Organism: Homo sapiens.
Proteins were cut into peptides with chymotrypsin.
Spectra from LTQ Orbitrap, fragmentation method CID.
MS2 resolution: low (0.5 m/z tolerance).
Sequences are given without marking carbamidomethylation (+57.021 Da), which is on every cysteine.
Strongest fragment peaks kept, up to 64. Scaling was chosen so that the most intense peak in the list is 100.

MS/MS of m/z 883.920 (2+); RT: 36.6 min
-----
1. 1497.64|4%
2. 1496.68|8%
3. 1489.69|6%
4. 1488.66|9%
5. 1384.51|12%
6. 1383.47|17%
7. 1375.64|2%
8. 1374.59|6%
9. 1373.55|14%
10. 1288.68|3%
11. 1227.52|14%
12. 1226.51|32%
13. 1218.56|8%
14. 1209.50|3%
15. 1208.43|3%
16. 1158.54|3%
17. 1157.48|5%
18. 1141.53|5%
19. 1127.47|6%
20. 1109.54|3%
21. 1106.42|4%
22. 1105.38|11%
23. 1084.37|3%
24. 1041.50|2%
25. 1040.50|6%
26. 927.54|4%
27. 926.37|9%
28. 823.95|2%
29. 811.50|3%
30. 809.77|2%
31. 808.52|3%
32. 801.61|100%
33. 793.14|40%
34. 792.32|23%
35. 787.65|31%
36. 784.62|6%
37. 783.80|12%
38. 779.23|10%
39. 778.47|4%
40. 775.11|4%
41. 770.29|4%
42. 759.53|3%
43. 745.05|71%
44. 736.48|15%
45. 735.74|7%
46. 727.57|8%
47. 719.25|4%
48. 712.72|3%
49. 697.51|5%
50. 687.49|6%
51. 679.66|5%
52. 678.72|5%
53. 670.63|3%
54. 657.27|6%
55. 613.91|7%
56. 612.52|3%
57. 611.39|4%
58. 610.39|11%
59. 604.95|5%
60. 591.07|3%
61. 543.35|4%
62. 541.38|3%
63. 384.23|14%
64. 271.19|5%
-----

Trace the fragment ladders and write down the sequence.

The neutral mass is 1765.825 Da for the 2+ precursor at m/z 883.920.

y ladder from the C-terminus, baseline water + proton = 19.018:
y(n) 541.38: +522.36 = residues left unassigned
y(n) 727.57: +186.19 = perhaps W, or A + D, or E + G, or S + V (order unknown)
y(n) 1157.48: +429.91 = residues left unassigned
y(n) 1383.47: +225.99 = perhaps E + P, or L/I + L/I (order unknown)
y(n) 1496.68: +113.21 = L/I
End of the y ladder to MH+: 270.15 = perhaps N + R (order unknown)

The b-ion series, read from the N-terminus, with a start of 1.007 (one proton):
b2 271.19: +270.18 = perhaps N + R (order unknown)
b3 384.23: +113.04 = L/I
b5 610.39: +226.16 = perhaps E + P, or L/I + L/I (order unknown)
b6 697.51: +87.12 = S
b(n) 811.50: +113.99 = possibly N, or G + G
b(n) 926.37: +114.87 = D
b(n) 1040.50: +114.13 = N
b(n) 1127.47: +86.97 = S
b(n) 1226.51: +99.04 = V
b(n) 1373.55: +147.04 = F
b(n) 1488.66: +115.11 = D
Beyond the last b ion, up to the whole peptide (MH+, less water): 260.16 = perhaps E + M, or F + L/I, or L/I + M(+15.99), or P + Y (order unknown)

The steps fix <gap 270.18>L<gap 226.16>S<gap 113.99>DNSVFD<gap 260.16>, where a mass stands for residues that they leave open. L is written for L/I.

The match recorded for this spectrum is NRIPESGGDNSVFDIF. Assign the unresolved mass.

- NR: calculated 270.144, observed 270.18
- PE: calculated 226.095, observed 226.16
- GG: calculated 114.043, observed 113.99
- IF: calculated 260.152, observed 260.16
Whole peptide: calculated 1765.827 Da, measured 1765.825.

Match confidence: 0.99
Interpreted peaks: 271.19 -> b2 | 384.23 -> b3 | 541.38 -> y4 | 610.39 -> b5 | 611.39 -> b5 isotope | 697.51 -> b6 | 727.57 -> y6 | 736.48 -> b7-H2O | 745.05 -> b14(2+) | 792.32 -> b15-H2O(2+) | 801.61 -> b15(2+) | 811.50 -> b8 | 926.37 -> b9 | 927.54 -> b9 isotope | 1040.50 -> b10 | 1041.50 -> b10 isotope | 1109.54 -> b11-H2O | 1127.47 -> b11 | 1157.48 -> y11 | 1158.54 -> y11 isotope | 1208.43 -> b12-H2O | 1209.50 -> b12-NH3 | 1226.51 -> b12 | 1227.52 -> b12 isotope | 1373.55 -> b13 | 1374.59 -> b13 isotope | 1383.47 -> y13 | 1384.51 -> y13 isotope | 1488.66 -> b14 | 1489.69 -> b14 isotope | 1496.68 -> y14 | 1497.64 -> y14 isotope